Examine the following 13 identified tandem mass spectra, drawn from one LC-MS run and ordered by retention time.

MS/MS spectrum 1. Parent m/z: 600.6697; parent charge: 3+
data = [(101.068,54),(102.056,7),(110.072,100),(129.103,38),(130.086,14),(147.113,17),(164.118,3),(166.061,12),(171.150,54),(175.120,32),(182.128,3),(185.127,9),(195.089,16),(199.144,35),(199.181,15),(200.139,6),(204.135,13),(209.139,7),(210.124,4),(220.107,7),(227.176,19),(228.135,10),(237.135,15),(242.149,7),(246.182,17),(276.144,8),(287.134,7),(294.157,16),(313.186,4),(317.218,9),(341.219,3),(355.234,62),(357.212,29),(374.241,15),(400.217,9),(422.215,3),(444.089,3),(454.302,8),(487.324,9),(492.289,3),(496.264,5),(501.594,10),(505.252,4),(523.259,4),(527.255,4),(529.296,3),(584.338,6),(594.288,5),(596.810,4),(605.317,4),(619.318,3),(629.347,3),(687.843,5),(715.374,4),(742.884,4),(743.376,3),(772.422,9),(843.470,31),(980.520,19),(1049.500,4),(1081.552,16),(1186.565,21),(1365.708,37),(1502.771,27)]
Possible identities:
1. VVVHGVQTHASRPDLGK [99%]
Source protein: ArgE/DapE family peptidase (HMPREF9195_02074, A0AA87TE75); Residues: 211-227
Interpreted peaks: 110.072 [immonium H], 171.150 [a2], 129.103 [y1-H2O], 1365.708 [y13], 199.144 [b2], 843.470 [y8], 1502.771 [y14], 980.520 [y9], 147.113 [y1], 195.089 [int HG], 294.157 [int VHG], 237.135 [int VH], 130.086 [y1-NH3], 204.135 [y2], 228.135 [int VQ], 501.594 [y14³⁺], 772.422 [y7], 317.218 [y3], 209.139 [int VH-CO], 200.139 [int VQ-CO], 596.810 [y11-NH3²⁺], 742.884 [y14-H2O²⁺], 605.317 [y11²⁺], 422.215 [int HGVQ], 492.289 [b5], 743.376 [y14-NH3²⁺], 529.296 [y5]

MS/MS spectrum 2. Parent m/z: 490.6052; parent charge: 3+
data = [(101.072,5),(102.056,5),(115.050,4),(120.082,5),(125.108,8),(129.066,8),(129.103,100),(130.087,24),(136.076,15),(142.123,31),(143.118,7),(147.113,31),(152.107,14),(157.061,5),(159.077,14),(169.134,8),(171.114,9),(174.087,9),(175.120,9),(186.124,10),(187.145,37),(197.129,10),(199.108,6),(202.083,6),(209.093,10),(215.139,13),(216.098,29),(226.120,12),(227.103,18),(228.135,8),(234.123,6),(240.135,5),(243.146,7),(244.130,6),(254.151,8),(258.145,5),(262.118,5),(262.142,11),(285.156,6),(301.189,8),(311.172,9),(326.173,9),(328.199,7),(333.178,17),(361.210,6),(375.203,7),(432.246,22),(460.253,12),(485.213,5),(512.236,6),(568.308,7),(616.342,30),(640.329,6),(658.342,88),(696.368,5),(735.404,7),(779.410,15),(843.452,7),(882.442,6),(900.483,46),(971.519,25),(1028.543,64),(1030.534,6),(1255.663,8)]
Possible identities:
1. LTGGLGAGGKPEVGEK [99%]
Source protein: Cell division protein FtsZ (ftsZ, A0AA87NPE4); Residues: 70-85
Interpreted peaks: 129.103 [y1-H2O], 658.342 [y6], 1028.543 [y11], 900.483 [y9], 187.145 [a2], 147.113 [y1], 216.098 [int TGG], 971.519 [y10], 130.087 [y1-NH3], 432.246 [y4], 227.103 [int PE], 333.178 [y3], 159.077 [int TG], 215.139 [b2], 186.124 [int GK], 197.129 [b2-H2O], 209.093 [int PE-H2O], 171.114 [int GL], 326.173 [int PEV], 311.172 [b4-H2O], 228.135 [int GGL], 254.151 [b3-H2O], 129.066 [int GA], 1255.663 [y14], 843.452 [y8], 735.404 [precursor²⁺], 243.146 [int GGK], 143.118 [int GL-CO], 512.236 [int PEVGE], 640.329 [y6-H2O], 199.108 [int PE-CO], 285.156 [int GGLG], 102.056 [immonium E], 258.145 [y2-H2O], 101.072 [int GA-CO], 115.050 [int GG]

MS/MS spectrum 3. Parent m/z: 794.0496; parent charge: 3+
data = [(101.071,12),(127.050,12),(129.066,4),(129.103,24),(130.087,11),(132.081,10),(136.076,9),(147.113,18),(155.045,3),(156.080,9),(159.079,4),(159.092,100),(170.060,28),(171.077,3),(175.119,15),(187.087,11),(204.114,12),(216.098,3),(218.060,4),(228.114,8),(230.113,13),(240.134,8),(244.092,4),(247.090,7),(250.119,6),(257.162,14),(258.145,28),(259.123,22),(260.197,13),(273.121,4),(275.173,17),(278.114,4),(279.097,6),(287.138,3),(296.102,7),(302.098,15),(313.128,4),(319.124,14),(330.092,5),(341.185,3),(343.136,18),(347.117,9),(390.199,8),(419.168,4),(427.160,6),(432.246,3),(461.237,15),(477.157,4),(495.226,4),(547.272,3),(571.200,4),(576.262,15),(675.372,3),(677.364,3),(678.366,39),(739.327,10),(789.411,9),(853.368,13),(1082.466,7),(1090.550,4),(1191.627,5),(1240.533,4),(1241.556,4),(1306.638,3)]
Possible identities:
1. GNTNGISSTQNDTSTINKDGDLK [90%]
Source protein: Soluble ligand binding domain-containing protein (HMPREF9195_00262, A0AA87NN48); Residues: 314-336
Interpreted peaks: 129.103 [y1-H2O], 147.113 [y1], 260.197 [y2], 101.071 [immonium Q], 130.087 [y1-NH3], 789.411 [y7], 427.160 [b5-NH3], 1191.627 [y11], 273.121 [b3], 675.372 [y6], 547.272 [y5], 1306.638 [y12], 155.045 [b2-NH3], 432.246 [y4]

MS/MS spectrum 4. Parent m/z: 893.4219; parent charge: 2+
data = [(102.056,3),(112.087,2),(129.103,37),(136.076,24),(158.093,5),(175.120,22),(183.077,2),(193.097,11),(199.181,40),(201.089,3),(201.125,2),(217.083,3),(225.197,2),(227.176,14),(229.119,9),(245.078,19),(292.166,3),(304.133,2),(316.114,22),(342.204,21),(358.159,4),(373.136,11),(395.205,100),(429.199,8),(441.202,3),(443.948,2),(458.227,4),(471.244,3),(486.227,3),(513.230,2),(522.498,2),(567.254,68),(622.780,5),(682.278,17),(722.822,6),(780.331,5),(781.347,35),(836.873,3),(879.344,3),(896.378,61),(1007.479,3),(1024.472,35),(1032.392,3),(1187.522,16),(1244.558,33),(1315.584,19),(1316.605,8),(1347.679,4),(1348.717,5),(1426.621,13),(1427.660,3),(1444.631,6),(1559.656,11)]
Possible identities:
1. LLDEAGYKDVDGDGYR [99%]
Source protein: Solute-binding protein family 5 domain-containing protein (HMPREF9195_01701, A0AA87NNS8); Residues: 420-435
Interpreted peaks: 395.205 [y3], 567.254 [y5], 896.378 [y8], 199.181 [a2], 781.347 [y7], 1024.472 [y9], 1244.558 [y11], 136.076 [immonium Y], 316.114 [int DEA], 175.120 [y1], 342.204 [b3], 1315.584 [y12], 245.078 [int DE], 682.278 [y6], 1187.522 [y10], 227.176 [b2], 1426.621 [y13-H2O], 373.136 [int DEAG], 1559.656 [y14], 229.119 [int LD], 429.199 [int LDEA], 722.822 [y13²⁺], 1444.631 [y13], 158.093 [y1-NH3], 780.331 [y14²⁺], 622.780 [y11²⁺], 458.227 [int KDVD], 358.159 [int LDE], 217.083 [int DE-CO], 102.056 [immonium E], 292.166 [int YK], 201.089 [int EA], 836.873 [y15²⁺], 879.344 [y8-NH3], 471.244 [b4], 112.087 [immonium R-NH3], 201.125 [int LD-CO], 183.077 [int EA-H2O]

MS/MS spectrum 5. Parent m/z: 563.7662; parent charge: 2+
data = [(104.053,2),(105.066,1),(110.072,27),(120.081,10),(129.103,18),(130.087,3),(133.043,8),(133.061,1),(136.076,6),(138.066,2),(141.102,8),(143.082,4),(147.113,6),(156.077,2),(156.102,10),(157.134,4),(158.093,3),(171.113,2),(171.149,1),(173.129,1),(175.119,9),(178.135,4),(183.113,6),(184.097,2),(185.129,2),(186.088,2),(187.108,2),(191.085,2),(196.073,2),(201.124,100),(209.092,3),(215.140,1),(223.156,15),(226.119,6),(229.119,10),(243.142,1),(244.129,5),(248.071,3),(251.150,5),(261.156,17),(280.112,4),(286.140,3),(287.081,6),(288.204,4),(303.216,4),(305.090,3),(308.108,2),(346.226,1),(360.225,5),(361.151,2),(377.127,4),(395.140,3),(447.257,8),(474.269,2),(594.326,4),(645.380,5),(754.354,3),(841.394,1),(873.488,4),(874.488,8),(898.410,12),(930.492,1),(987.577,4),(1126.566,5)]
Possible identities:
1. DIGSC(cam)FSVNK [99%]
Interpreted peaks: 201.124 [a2], 129.103 [y1-H2O], 261.156 [y2], 898.410 [y8], 120.081 [immonium F], 229.119 [b2], 133.043 [immonium C(cam)], 447.257 [y4], 147.113 [y1], 287.081 [int GSC(cam)-H2O], 244.129 [y2-NH3], 360.225 [y3], 594.326 [y5], 377.127 [int SC(cam)F-H2O], 280.112 [int C(cam)F-CO], 305.090 [int GSC(cam)], 248.071 [int SC(cam)], 130.087 [y1-NH3], 754.354 [y6], 286.140 [b3], 395.140 [int SC(cam)F], 187.108 [int SV], 308.108 [int C(cam)F], 171.113 [int IG], 841.394 [y7]

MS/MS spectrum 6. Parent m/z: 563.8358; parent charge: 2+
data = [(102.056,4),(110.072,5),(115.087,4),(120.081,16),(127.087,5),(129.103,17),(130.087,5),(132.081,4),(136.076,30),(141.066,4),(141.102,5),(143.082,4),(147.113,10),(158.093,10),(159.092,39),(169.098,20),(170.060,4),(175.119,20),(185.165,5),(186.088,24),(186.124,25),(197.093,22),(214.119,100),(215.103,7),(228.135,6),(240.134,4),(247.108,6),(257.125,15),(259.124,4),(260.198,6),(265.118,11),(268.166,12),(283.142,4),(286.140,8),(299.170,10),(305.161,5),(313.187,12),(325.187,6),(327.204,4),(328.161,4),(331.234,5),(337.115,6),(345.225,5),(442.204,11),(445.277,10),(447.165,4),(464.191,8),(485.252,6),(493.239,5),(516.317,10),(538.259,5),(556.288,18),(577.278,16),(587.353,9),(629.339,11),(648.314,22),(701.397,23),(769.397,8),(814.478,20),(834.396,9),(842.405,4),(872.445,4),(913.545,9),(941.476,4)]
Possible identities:
1. VNVLNAANALK [99%]
Source protein: Peptidase S8/S53 domain-containing protein (HMPREF9195_01547, A0AA87TG59); Residues: 520-530
Interpreted peaks: 214.119 [b2], 186.124 [a2], 701.397 [y7], 197.093 [b2-NH3], 814.478 [y8], 129.103 [y1-H2O], 257.125 [int NAA], 313.187 [b3], 445.277 [y4], 516.317 [y5], 147.113 [y1], 299.170 [int LNA], 587.353 [y6], 913.545 [y9], 260.198 [y2], 331.234 [y3], 130.087 [y1-NH3], 328.161 [int AANA], 327.204 [int NVL]

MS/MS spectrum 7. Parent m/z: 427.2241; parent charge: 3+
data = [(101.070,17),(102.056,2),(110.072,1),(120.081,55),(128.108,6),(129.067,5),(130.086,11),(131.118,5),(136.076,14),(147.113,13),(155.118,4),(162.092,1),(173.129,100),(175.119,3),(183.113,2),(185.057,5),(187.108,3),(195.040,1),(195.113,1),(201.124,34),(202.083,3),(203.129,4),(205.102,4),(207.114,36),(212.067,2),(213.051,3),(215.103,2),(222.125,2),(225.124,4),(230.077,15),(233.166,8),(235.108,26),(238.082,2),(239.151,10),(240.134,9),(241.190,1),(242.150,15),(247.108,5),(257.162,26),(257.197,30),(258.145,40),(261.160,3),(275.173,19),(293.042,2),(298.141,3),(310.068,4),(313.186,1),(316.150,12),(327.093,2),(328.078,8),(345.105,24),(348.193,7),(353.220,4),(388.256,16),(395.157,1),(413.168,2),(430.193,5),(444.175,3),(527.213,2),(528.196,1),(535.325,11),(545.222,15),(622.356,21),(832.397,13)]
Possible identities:
1. TVDNDLSFIQK [99%]
Interpreted peaks: 173.129 [a2], 120.081 [immonium F], 258.145 [y2-NH3], 207.114 [int SF-CO], 201.124 [b2], 257.162 [y2-H2O], 235.108 [int SF], 345.105 [int DND], 622.356 [y5], 275.173 [y2], 101.070 [immonium Q], 388.256 [y3], 230.077 [int DN], 242.150 [int IQ], 545.222 [b5], 147.113 [y1], 316.150 [b3], 130.086 [y1-NH3], 535.325 [y4], 233.166 [int FI-CO], 348.193 [int LSF], 430.193 [b4], 187.108 [int VD-CO], 202.083 [int DN-CO], 444.175 [int VDND], 298.141 [b3-H2O], 261.160 [int FI], 215.103 [int VD], 183.113 [b2-H2O], 527.213 [b5-H2O], 413.168 [b4-NH3], 528.196 [b5-NH3]

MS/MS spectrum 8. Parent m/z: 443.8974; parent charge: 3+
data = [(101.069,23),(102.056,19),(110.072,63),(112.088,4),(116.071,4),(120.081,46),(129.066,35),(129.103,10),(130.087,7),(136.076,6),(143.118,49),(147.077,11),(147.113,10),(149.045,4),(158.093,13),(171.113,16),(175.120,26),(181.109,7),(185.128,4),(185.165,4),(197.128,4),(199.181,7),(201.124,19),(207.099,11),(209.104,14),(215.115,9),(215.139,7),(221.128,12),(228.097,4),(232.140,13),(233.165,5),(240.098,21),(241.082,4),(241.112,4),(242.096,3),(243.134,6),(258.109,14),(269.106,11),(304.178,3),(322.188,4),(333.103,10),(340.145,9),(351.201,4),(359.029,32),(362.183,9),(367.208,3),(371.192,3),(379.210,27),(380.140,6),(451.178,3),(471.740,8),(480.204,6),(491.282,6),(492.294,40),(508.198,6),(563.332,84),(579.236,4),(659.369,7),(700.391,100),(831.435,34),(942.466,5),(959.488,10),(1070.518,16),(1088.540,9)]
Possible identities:
1. AGIEQMHALFGR [99%]
Source protein: UDP-N-acetylmuramoyl-tripeptide--D-alanyl-D-alanine ligase (murF, A0AA87NJY1); Residues: 312-323
Interpreted peaks: 700.391 [y6], 563.332 [y5], 110.072 [immonium H], 143.118 [int GI-CO], 120.081 [immonium F], 492.294 [y4], 129.066 [b2], 831.435 [y7], 379.210 [y3], 175.120 [y1], 101.069 [a2], 240.098 [int EQ-H2O], 102.056 [immonium E], 1070.518 [y9-H2O], 171.113 [int GI], 258.109 [int EQ], 209.104 [int HA], 232.140 [y2], 158.093 [y1-NH3], 269.106 [int MH], 959.488 [y8], 362.183 [y3-NH3], 215.115 [y2-NH3], 1088.540 [y9], 340.145 [int MHA], 471.740 [y8-NH3²⁺], 215.139 [int IE-CO], 181.109 [int HA-CO], 243.134 [int IE], 942.466 [y8-NH3], 112.088 [immonium R-NH3], 185.128 [int AL], 322.188 [int HAL], 241.112 [int MH-CO], 371.192 [b4]

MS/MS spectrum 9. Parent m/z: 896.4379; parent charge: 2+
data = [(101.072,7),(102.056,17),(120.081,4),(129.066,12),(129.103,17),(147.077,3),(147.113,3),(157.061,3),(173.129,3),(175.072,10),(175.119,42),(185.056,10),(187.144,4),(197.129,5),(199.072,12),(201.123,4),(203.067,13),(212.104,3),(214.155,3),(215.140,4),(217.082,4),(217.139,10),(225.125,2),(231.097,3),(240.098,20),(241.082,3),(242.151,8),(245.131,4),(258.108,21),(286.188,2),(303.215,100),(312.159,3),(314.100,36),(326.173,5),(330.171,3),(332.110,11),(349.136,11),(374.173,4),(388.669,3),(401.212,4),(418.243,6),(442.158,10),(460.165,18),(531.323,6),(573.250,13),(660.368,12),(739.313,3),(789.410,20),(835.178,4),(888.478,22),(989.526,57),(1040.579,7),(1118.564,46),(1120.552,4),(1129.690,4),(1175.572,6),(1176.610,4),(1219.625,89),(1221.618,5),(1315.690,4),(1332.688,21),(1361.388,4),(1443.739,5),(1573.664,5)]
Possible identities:
1. DSEQLTETVEEIDKR [99%]
Source protein: Uncharacterized protein (HMPREF9195_00429, A0AA87NTM1); Residues: 770-784
Interpreted peaks: 303.215 [y2], 1219.625 [y10], 989.526 [y8], 1118.564 [y9], 175.119 [y1], 314.100 [b3-H2O], 888.478 [y7], 258.108 [int EQ], 1332.688 [y11], 789.410 [y6], 240.098 [int EQ-H2O], 460.165 [b4], 102.056 [immonium E], 203.067 [b2], 573.250 [b5], 199.072 [int SE-H2O], 660.368 [y5], 332.110 [b3], 442.158 [b4-H2O], 175.072 [a2], 185.056 [b2-H2O], 242.151 [int QL], 101.072 [immonium Q], 531.323 [y4], 418.243 [y3], 197.129 [int LT-H2O], 1443.739 [y12-NH3], 217.082 [int SE], 1315.690 [y11-NH3], 201.123 [int TV], 401.212 [y3-NH3], 215.140 [int LT], 187.144 [int LT-CO], 231.097 [int TE], 214.155 [int QL-CO], 173.129 [int TV-CO], 286.188 [y2-NH3]

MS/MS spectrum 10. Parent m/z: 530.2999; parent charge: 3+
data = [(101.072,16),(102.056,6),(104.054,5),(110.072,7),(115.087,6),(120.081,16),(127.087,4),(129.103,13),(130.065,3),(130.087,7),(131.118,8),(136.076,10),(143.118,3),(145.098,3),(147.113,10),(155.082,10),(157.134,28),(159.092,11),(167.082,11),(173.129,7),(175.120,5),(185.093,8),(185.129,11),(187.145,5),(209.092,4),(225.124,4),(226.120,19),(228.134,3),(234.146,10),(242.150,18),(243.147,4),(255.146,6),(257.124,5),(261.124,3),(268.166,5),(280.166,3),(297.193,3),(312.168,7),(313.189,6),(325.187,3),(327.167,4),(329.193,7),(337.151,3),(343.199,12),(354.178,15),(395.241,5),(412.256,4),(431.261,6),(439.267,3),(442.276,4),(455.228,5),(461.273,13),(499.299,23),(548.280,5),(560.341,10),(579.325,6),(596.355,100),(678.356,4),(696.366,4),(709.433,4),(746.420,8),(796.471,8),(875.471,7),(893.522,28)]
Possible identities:
1. LQTPQQPSLPGLGPR [99%]
Source protein: Cell division protein FtsZ (ftsZ, A0AA87NPE4); Residues: 369-383
Interpreted peaks: 596.355 [y6], 893.522 [y9], 499.299 [y5], 226.120 [int PQ], 242.150 [b2], 101.072 [immonium Q], 354.178 [int PQQ], 343.199 [b3], 167.082 [int PS-H2O], 155.082 [int PG], 796.471 [y8], 185.093 [int PS], 329.193 [y3], 312.168 [y3-NH3], 255.146 [y2-NH3], 579.325 [y6-NH3], 455.228 [int QTPQ], 175.120 [y1], 268.166 [int LPG], 257.124 [int QQ], 709.433 [y7], 678.356 [b6-H2O], 442.276 [y4], 225.124 [b2-NH3], 696.366 [b6], 327.167 [int QTP], 127.087 [int PG-CO], 325.187 [b3-H2O], 228.134 [int GLG]

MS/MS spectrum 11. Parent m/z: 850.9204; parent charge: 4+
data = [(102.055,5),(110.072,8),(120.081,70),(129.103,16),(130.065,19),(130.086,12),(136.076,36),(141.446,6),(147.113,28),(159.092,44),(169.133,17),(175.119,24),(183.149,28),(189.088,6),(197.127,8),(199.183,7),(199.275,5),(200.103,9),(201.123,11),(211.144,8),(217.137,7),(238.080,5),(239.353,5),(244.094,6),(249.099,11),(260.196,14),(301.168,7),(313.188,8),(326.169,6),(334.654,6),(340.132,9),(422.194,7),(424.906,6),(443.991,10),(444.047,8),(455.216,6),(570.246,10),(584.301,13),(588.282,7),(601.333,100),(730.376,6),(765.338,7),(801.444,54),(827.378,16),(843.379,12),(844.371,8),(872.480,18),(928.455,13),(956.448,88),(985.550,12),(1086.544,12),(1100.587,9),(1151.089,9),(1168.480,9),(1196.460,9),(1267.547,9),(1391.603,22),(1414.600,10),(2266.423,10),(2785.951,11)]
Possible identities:
1. HRGDTEFLPVEEDQLYANWDLASLPISER [90%]
Source protein: Signal peptidase I (HMPREF9195_00107, A0AA87NSA9); Residues: 293-321
Interpreted peaks: 601.333 [y5], 956.448 [b8], 120.081 [immonium F], 801.444 [y7], 159.092 [immonium W], 136.076 [immonium Y], 183.149 [int LP-CO], 175.119 [y1], 872.480 [y8], 169.133 [int PV-CO], 827.378 [b14²⁺], 928.455 [a8], 584.301 [y5-NH3], 985.550 [y9], 843.379 [b7], 201.123 [int SL], 1100.587 [y10], 211.144 [int LP], 197.127 [int PV], 110.072 [immonium H], 422.194 [b7²⁺], 301.168 [y5²⁺], 326.169 [int PVE], 455.216 [int PVEE], 244.094 [int DQ], 102.055 [immonium E]

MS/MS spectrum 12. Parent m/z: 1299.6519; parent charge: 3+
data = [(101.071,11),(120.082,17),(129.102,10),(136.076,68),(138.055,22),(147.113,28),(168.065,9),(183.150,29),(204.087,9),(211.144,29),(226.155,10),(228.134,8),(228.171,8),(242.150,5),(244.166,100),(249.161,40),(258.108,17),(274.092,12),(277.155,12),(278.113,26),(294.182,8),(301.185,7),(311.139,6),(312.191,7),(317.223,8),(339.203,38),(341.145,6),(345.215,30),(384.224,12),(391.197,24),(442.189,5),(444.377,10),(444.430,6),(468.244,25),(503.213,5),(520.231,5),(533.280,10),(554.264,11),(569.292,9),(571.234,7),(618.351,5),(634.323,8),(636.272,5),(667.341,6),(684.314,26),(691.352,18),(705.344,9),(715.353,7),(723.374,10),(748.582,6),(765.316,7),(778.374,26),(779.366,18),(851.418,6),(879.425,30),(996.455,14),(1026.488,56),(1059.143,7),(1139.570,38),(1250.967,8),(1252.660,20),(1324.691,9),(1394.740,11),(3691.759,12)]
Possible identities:
1. YIYNLEAEPLTTYFPLQETDTAAILFTSGTMGTPK [90%]
Source protein: AMP-dependent synthetase/ligase domain-containing protein (HMPREF9195_02196, A0AA87NNZ4); Residues: 163-197
Interpreted peaks: 244.166 [y2], 136.076 [immonium Y], 1026.488 [y10], 249.161 [a2], 1139.570 [y11], 339.203 [int PLQ], 879.425 [y9], 345.215 [y3], 183.150 [int PL-CO], 211.144 [int PL], 147.113 [y1], 278.113 [int YN], 778.374 [y8], 468.244 [int PLQE], 391.197 [int IYN], 1252.660 [y12], 779.366 [b6-NH3], 691.352 [y7], 120.082 [immonium F], 258.108 [int QE], 996.455 [b8], 277.155 [b2], 384.224 [y4-H2O], 554.264 [b4], 1394.740 [y14], 101.071 [immonium Q], 226.155 [y2-H2O], 129.102 [y1-H2O], 723.374 [int PLTTYF], 533.280 [y5], 569.292 [int PLQET], 294.182 [int PLT-H2O], 634.323 [y6], 228.134 [int NL], 312.191 [int PLT], 667.341 [b5], 311.139 [int YF], 242.150 [int LQ]

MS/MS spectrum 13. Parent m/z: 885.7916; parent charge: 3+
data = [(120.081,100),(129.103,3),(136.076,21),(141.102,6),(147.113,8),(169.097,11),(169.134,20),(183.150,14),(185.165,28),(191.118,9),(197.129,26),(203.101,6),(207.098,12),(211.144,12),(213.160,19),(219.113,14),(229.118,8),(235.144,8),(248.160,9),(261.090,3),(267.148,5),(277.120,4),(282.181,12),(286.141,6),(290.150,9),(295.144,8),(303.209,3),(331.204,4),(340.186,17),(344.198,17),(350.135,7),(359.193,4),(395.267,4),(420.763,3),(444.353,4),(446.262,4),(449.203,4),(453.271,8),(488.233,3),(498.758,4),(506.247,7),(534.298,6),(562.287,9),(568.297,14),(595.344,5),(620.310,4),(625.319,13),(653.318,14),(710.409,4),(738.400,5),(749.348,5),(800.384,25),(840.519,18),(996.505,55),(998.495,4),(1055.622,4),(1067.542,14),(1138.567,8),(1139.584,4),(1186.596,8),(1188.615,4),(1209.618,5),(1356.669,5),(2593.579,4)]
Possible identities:
1. IVEGYPIELDGIFAAAPVFFEETK [99%]
Source protein: Uncharacterized protein (HMPREF9195_00382, A0AA87TFM0); Residues: 792-815
Interpreted peaks: 120.081 [immonium F], 996.505 [y8], 185.165 [a2], 197.129 [int PV], 800.384 [y6], 136.076 [immonium Y], 169.134 [int PV-CO], 213.160 [b2], 340.186 [int PIE], 344.198 [int PVF], 1067.542 [y9], 568.297 [int PIELD], 219.113 [int FA], 183.150 [int PI-CO], 653.318 [y5], 625.319 [int PIELDG], 211.144 [int PI], 169.097 [int AP], 562.287 [b5], 290.150 [int FAA], 248.160 [y2], 191.118 [int FA-CO], 453.271 [int PIEL], 295.144 [int FF], 1186.596 [b11], 229.118 [int VE], 147.113 [y1], 350.135 [int EGY], 506.247 [y4], 141.102 [int AP-CO], 286.141 [int VEG], 267.148 [int FF-CO], 749.348 [int PVFFEE], 1209.618 [y11], 498.758 [y8²⁺], 359.193 [y3-H2O], 449.203 [int VEGY], 277.120 [int FE], 620.310 [int PVFFE], 488.233 [y4-H2O], 129.103 [y1-H2O]

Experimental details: Recorded for this sample: material: cell pellet. Protease used: trypsin. Recorded on Q Exactive.